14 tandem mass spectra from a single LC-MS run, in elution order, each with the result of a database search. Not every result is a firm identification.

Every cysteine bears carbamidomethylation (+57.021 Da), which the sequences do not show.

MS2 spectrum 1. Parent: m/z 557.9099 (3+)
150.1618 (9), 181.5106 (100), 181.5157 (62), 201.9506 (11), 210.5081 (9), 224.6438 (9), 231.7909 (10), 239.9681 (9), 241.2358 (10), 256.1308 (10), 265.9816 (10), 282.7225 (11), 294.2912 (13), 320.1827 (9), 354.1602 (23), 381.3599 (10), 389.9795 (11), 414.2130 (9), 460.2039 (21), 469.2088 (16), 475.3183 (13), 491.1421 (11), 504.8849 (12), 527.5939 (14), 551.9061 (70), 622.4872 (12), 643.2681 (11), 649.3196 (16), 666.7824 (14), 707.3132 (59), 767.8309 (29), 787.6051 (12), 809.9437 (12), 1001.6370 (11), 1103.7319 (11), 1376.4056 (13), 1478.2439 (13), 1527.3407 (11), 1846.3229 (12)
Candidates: {"HTMCLQGHPTSCSR": "60%"}
Assigned peaks:
354.1602 → y6^2
551.9061 → precursor-18^3
643.2681 → b5
707.3132 → y6
767.8309 → y13^2

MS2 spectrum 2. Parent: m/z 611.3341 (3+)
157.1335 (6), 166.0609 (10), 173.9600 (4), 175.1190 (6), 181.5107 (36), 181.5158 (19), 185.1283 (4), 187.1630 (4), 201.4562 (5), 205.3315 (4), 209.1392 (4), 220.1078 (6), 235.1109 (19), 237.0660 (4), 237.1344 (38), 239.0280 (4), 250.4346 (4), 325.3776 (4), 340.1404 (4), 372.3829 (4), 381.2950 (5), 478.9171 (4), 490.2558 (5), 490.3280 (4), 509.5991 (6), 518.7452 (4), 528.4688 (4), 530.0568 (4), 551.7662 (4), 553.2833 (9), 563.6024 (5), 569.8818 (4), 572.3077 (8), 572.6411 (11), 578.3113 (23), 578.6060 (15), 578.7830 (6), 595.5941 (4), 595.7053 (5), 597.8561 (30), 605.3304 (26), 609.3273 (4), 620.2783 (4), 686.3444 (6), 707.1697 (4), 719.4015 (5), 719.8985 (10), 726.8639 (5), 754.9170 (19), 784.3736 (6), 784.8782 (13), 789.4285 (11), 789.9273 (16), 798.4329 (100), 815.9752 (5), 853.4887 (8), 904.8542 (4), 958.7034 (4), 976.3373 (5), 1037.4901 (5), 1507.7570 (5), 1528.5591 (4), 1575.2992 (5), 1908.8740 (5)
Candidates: {"VHSAGADGRKPPSGQVLR": "90%"}
Assigned peaks:
175.1190 → y1
209.1392 → a2
237.1344 → b2
490.2558 → b10^2
578.3113 → y17^3
597.8561 → y11^2
605.3304 → precursor-18^3
620.2783 → b7-18
719.4015 → y14^2
754.9170 → y15^2
789.4285 → y16-18^2
789.9273 → y16-17^2
798.4329 → y16^2
853.4887 → y8

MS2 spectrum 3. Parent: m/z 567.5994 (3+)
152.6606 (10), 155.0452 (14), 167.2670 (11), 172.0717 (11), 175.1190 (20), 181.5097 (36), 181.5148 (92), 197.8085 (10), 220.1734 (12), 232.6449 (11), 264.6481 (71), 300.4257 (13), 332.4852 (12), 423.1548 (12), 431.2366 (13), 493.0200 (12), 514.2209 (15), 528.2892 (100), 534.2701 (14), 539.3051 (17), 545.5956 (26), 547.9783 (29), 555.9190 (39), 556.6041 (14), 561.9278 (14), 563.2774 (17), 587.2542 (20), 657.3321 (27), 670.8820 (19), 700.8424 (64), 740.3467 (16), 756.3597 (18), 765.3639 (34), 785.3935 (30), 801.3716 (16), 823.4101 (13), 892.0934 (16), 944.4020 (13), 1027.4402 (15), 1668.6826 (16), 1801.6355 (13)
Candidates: {"GNEGSKLDGGEEPQQR": "90%"}
Assigned peaks:
155.0452 → b2-17
172.0717 → b2
175.1190 → y1
264.6481 → y4^2
431.2366 → y3
514.2209 → b11-17^2
528.2892 → y4
561.9278 → precursor-17^3
587.2542 → b12^2
657.3321 → y5
700.8424 → y13^2
756.3597 → y14-18^2
765.3639 → y14^2
801.3716 → b8
1027.4402 → b11-17

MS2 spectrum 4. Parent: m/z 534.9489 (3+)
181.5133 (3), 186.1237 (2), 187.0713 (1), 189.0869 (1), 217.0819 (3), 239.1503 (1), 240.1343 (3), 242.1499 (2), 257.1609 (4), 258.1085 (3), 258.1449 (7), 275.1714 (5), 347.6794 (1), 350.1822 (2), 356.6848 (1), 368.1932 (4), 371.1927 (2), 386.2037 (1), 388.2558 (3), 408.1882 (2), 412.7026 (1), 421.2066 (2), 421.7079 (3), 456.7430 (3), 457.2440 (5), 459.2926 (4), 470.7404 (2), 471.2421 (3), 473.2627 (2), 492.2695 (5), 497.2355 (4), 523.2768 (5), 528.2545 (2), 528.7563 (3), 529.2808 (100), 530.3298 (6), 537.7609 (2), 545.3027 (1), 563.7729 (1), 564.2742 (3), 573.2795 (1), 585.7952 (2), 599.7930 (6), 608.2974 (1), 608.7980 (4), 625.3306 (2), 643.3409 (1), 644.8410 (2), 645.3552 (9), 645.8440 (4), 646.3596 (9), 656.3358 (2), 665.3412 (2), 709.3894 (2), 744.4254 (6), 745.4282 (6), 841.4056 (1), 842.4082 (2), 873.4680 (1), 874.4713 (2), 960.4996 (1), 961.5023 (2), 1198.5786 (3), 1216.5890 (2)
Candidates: {"EGKAEKSEVDAAIQK": "99%"}
Assigned peaks:
186.1237 → internal GK
187.0713 → b2
189.0869 → internal SE-28
217.0819 → internal SE
242.1499 → internal IQ
257.1609 → y2-18
258.1085 → internal DAA
258.1449 → y2-17
275.1714 → y2
356.6848 → b7-18^2
368.1932 → b4-18
371.1927 → internal DAAI
386.2037 → b4
388.2558 → y3
421.2066 → b8-18^2
459.2926 → y4
470.7404 → b9-18^2
497.2355 → b5-18
528.2545 → b10-18^2
530.3298 → y5
563.7729 → b11-18^2
608.2974 → b12^2
625.3306 → b6-18
643.3409 → b6
644.8410 → y12^2
645.3552 → y6
744.4254 → y7
841.4056 → b8-18
873.4680 → y8
960.4996 → y9

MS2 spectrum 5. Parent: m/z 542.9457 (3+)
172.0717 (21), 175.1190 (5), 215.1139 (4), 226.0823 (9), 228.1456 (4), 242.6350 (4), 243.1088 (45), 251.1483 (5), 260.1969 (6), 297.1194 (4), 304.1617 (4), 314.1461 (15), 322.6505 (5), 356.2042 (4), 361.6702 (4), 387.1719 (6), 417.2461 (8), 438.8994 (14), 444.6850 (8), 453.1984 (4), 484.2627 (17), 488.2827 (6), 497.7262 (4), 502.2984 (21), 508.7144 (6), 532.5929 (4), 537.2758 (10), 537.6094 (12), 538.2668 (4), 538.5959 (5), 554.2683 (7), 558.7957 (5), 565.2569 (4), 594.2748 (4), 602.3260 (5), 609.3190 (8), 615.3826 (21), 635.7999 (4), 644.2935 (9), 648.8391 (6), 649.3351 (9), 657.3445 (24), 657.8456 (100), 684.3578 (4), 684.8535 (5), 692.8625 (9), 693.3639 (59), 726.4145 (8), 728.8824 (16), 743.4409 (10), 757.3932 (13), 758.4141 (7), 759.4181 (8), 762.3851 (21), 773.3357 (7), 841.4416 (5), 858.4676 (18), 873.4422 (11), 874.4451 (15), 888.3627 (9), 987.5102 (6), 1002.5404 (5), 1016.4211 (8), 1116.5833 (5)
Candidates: {"NGAAPTNKDVGNAIER": "99%"}
Assigned peaks:
172.0717 → b2
175.1190 → y1
215.1139 → a3
226.0823 → b3-17
243.1088 → b3
297.1194 → b4-17
304.1617 → y2
314.1461 → b4
417.2461 → y3
488.2827 → y4
602.3260 → y5
657.3445 → y12^2
692.8625 → y13^2
758.4141 → y7
873.4422 → y8

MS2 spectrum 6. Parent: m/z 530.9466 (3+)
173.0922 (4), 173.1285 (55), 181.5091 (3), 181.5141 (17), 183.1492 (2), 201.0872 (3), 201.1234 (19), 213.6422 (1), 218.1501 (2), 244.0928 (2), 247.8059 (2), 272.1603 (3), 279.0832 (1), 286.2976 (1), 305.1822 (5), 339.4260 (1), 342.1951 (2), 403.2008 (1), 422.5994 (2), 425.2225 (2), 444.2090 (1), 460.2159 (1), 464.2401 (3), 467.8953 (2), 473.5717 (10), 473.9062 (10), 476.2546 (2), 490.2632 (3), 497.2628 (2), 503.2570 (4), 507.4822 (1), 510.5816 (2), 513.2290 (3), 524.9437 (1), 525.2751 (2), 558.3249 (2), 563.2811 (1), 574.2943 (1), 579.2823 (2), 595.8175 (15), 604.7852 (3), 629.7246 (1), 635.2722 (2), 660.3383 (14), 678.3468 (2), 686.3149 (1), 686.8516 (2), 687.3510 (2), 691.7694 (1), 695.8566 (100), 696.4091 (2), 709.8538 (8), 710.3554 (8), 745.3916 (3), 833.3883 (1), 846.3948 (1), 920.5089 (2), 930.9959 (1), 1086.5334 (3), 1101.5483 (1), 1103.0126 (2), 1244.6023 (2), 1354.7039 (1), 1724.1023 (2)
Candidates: {"TVAEGGSFRQPGVSAK": "90%"}
Assigned peaks:
173.0922 → internal AE-28
173.1285 → a2
201.0872 → internal AE
201.1234 → b2
218.1501 → y2
244.0928 → internal EGG
272.1603 → b3
305.1822 → y3
464.2401 → y14^3
497.2628 → y15^3
524.9437 → precursor-18^3
525.2751 → precursor-17^3
558.3249 → y6
595.8175 → y12^2
660.3383 → y13^2
686.8516 → y14-18^2
687.3510 → b14^2
695.8566 → y14^2
745.3916 → y15^2

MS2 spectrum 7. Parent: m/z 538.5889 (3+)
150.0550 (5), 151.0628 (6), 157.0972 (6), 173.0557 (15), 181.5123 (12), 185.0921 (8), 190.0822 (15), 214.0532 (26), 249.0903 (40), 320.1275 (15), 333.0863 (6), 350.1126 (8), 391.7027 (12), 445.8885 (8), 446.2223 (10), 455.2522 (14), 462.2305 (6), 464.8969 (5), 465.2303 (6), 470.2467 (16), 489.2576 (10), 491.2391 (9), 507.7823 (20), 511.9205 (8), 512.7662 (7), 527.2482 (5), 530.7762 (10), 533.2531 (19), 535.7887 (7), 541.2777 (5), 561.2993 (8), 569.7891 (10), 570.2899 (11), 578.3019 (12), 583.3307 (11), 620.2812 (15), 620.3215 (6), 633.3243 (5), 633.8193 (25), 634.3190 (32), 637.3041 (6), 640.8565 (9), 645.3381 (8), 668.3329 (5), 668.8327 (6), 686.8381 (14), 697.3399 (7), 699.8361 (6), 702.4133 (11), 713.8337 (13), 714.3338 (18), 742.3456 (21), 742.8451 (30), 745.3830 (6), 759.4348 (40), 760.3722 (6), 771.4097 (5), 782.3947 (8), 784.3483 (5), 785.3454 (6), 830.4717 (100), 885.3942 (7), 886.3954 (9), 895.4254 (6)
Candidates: {"RGQQLM(ox)TYEANMR": "90%"}
Assigned peaks:
470.2467 → b4
491.2391 → y4
583.3307 → b5
620.2812 → y5

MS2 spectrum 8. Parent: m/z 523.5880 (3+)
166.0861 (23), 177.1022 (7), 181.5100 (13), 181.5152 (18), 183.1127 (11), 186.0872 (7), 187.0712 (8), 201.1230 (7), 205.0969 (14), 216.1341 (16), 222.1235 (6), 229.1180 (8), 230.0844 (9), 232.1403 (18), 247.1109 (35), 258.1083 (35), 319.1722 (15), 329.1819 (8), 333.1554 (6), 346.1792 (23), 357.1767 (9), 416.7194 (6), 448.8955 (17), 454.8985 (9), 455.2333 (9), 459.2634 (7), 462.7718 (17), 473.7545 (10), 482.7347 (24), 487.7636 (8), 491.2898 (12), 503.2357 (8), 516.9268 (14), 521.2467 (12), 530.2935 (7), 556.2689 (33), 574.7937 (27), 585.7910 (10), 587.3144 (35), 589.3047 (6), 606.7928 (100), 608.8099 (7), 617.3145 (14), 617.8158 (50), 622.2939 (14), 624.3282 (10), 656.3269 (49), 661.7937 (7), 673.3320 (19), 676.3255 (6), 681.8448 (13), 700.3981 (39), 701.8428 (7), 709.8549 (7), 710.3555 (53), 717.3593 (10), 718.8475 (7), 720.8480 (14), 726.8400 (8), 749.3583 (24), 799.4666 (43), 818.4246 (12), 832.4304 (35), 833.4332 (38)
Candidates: {"AGEVTFSQVM(ox)RDGR": "99%"}
Assigned peaks:
232.1403 → y2
258.1083 → b3
329.1819 → a4
357.1767 → b4
482.7347 → y8^2
556.2689 → y9^2
574.7937 → y10-64^2
606.7928 → y10^2
624.3282 → y11-64^2
656.3269 → y11^2
720.8480 → y12^2

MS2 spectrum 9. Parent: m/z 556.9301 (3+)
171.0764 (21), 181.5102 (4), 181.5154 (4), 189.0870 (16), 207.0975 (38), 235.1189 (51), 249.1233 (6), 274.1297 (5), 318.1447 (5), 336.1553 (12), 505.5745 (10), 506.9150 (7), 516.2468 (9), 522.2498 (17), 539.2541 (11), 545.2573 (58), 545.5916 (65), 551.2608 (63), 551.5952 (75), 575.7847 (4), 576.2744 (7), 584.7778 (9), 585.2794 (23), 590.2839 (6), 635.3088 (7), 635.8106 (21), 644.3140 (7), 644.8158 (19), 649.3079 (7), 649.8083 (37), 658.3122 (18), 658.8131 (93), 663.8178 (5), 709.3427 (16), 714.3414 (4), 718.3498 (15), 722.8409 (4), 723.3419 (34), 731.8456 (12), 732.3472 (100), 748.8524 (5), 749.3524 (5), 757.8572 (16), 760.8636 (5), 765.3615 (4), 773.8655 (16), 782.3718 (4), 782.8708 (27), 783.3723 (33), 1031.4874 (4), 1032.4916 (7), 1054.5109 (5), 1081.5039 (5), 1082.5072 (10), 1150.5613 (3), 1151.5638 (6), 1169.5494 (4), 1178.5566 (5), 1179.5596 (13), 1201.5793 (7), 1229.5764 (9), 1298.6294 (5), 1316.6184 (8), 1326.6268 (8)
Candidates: {"HPGYIRNESGGFFTS": "99%"}
Assigned peaks:
189.0870 → y2-18
207.0975 → y2
235.1189 → b2
274.1297 → b3-18
318.1447 → internal PGY
336.1553 → y3-18
584.7778 → b11^2
649.3079 → b12-18^2
658.3122 → b12^2
722.8409 → b13-18^2
731.8456 → b13^2
782.3718 → b14^2
1054.5109 → b9

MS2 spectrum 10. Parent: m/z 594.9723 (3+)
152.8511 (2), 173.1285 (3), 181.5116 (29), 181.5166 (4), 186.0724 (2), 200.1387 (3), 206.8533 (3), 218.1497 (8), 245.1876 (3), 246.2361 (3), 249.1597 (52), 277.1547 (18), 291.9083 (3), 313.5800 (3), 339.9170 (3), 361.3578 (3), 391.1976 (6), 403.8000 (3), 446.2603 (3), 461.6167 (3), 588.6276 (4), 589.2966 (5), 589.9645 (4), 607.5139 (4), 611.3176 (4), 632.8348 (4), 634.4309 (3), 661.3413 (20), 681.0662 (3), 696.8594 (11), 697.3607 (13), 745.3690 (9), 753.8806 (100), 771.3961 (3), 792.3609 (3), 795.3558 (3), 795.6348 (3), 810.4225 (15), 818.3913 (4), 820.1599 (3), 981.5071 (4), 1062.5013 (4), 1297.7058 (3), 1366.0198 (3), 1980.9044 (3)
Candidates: {"YLNATTTRGPFDDLAK": "90%"}
Assigned peaks:
200.1387 → y2-18
218.1497 → y2
249.1597 → a2
277.1547 → b2
391.1976 → b3
446.2603 → y4
589.2966 → precursor-17^3
661.3413 → y12^2
696.8594 → y13^2
697.3607 → y13^2 M+1
745.3690 → y14-17^2
753.8806 → y14^2
810.4225 → y15^2

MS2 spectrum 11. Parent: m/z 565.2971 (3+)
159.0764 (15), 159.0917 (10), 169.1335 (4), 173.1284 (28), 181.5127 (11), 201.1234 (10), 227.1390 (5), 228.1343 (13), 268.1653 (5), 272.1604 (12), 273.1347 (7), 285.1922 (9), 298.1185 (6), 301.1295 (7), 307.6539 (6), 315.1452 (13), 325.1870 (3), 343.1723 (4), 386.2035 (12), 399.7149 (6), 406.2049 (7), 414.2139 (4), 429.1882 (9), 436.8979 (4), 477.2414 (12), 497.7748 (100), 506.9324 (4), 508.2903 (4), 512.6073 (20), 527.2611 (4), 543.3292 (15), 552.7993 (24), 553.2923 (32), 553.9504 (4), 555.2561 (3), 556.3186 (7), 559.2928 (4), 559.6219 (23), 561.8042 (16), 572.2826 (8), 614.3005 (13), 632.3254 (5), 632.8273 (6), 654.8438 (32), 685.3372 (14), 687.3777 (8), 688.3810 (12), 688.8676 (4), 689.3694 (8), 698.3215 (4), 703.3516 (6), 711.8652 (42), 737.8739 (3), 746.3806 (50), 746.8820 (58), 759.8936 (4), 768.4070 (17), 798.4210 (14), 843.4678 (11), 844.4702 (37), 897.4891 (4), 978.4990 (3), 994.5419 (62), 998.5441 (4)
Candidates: {"SALNWQPVLAHASSGR": "99%"}
Assigned peaks:
159.0764 → b2
159.0917 → imm. W
228.1343 → internal LN
272.1604 → b3
273.1347 → internal NW-28
301.1295 → internal NW
307.6539 → y6^2
315.1452 → internal WQ
325.1870 → internal QPV
343.1723 → y7^2
386.2035 → b4
399.7149 → y8^2
406.2049 → y4
414.2139 → internal LNW
429.1882 → internal NWQ
477.2414 → y5
497.7748 → y10^2
512.6073 → y14^3
552.7993 → y11-18^2
553.2923 → y11-17^2
555.2561 → b5-17
559.2928 → precursor-18^3
559.6219 → precursor-17^3
561.8042 → y11^2
572.2826 → b5
614.3005 → y6
654.8438 → y12^2
685.3372 → y7
703.3516 → y13-17^2
711.8652 → y13^2
759.8936 → y14-17^2
768.4070 → y14^2
798.4210 → y8
897.4891 → y9
994.5419 → y10

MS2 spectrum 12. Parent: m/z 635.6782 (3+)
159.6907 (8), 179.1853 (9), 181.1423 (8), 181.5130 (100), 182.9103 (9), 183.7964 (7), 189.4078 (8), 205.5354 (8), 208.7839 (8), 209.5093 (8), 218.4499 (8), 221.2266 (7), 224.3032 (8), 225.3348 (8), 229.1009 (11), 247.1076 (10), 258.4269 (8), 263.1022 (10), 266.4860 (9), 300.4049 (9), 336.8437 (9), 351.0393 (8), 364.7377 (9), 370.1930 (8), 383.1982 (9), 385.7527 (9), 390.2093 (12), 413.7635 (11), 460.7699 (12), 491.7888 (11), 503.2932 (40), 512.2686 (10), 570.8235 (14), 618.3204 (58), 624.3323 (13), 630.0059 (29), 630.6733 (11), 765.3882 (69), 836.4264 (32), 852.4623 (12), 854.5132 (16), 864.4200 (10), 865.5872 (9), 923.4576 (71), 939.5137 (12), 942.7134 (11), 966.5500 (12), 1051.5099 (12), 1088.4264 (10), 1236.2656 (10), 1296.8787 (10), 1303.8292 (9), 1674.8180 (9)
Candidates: {"(pyro)-QYKKPLLQSAFDLQSR": "90%"}
Assigned peaks:
247.1076 → a2
263.1022 → internal FD
383.1982 → y6^2
390.2093 → y3
491.7888 → b8^2
503.2932 → y4
570.8235 → b10^2
618.3204 → y5
630.0059 → precursor-17^3
765.3882 → y6
836.4264 → y7
854.5132 → b7
923.4576 → y8
1051.5099 → y9

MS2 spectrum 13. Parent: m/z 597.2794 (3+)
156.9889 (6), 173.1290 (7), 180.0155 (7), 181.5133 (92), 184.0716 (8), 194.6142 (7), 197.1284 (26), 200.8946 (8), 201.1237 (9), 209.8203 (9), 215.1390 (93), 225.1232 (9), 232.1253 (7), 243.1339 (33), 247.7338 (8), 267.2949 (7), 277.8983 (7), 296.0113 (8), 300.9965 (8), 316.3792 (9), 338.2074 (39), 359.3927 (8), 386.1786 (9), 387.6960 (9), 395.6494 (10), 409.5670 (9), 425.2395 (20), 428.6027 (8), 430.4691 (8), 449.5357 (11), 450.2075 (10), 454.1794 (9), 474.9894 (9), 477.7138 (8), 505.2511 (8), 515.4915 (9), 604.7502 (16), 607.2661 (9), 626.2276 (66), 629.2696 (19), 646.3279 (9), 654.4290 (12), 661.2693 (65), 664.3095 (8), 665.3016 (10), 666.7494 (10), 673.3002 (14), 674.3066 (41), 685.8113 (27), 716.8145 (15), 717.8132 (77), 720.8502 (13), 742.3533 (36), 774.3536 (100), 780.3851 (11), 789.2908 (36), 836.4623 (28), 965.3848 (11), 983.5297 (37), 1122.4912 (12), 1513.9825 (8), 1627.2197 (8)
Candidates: {"ELLLNRDFYGDCM(ox)K": "90%"}
Assigned peaks:
215.1390 → a2
225.1232 → b2-18
243.1339 → b2
338.2074 → b3-18
386.1786 → internal NRD
454.1794 → y3
626.2276 → y5
629.2696 → y10-64^2
661.2693 → y10^2
685.8113 → y11-64^2
717.8132 → y11^2
742.3533 → y12-64^2
774.3536 → y12^2
789.2908 → y6
836.4623 → b7-18
983.5297 → b8-18

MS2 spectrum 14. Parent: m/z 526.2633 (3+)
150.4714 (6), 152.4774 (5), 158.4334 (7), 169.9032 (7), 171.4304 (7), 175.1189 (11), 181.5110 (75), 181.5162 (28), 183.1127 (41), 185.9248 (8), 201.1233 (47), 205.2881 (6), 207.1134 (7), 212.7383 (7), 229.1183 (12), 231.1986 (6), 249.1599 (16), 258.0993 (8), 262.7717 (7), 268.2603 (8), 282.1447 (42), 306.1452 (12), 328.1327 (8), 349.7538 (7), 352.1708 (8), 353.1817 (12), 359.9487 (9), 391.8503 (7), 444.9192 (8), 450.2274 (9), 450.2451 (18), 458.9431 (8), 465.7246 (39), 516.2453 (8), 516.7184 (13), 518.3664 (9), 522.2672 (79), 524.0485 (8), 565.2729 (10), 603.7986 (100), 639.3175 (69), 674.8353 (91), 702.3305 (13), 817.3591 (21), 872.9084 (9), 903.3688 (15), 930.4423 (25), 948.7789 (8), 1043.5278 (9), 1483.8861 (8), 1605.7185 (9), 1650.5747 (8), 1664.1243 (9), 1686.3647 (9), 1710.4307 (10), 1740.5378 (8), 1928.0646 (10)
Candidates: {"EVAAYLLDHDGFAR": "99%"}
Assigned peaks:
175.1189 → y1
201.1233 → a2
229.1183 → b2
282.1447 → b3-18
306.1452 → internal AAY
353.1817 → b4-18
450.2274 → y12^3
450.2451 → y4
465.7246 → y8^2
516.2453 → b5-18
522.2672 → y9^2
565.2729 → y5
603.7986 → y10^2
639.3175 → y11^2
674.8353 → y12^2
702.3305 → y6
817.3591 → y7
930.4423 → y8
1043.5278 → y9

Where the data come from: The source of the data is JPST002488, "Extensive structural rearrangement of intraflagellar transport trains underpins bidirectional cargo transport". The sample derives from Chlamydomonas reinhardtii. The sample: strain: CC-4422 (dhc1b-3, mt+); genotype: dhc1b-3 temperature-sensitive dynein-2 heavy chain mutant; material: cilia; treatment: 34 °C for 10 hours, in situ DSSO cross-linking; medium: Tris-acetate-phosphate (TAP); extract: DSSO cross-linked peptides, size exclusion chromatography fraction; fraction: SEC B12. Peptides were produced with trypsin as the protease. Instrument: Orbitrap Eclipse.